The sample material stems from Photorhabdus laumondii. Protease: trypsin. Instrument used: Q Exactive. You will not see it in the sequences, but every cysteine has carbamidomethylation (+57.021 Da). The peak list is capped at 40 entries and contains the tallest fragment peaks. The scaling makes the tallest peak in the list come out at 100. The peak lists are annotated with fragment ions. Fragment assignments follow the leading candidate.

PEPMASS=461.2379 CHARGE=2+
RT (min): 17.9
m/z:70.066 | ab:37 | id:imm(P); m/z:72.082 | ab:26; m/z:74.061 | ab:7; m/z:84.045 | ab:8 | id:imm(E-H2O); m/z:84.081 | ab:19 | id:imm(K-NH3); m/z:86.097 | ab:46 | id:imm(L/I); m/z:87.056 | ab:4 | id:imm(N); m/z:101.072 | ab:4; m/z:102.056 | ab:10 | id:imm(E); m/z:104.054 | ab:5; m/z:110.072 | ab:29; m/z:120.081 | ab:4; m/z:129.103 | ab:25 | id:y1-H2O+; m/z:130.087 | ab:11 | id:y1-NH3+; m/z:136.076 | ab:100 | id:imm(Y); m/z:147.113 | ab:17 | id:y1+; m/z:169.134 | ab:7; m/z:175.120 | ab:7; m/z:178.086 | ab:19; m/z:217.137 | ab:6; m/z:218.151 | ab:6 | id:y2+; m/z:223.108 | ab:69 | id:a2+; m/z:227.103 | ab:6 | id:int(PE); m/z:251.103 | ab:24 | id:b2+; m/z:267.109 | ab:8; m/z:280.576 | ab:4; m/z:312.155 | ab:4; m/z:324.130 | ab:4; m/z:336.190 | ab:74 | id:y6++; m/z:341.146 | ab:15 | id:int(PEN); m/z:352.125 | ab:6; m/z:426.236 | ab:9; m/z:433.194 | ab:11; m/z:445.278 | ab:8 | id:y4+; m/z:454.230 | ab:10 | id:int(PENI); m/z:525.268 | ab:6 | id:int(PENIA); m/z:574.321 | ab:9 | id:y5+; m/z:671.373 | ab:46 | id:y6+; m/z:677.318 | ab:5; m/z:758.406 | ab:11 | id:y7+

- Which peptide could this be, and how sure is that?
  YSPENIAK
Match probability: 0.99

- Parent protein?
  DUF3396 domain-containing protein (GPY51_14895, A0A6L9JQV3), residues 78 to 85; the same sequence is also encoded elsewhere (other genes: 4).

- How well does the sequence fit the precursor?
  m/z (calc) = 461.2374; error = +1.0 ppm.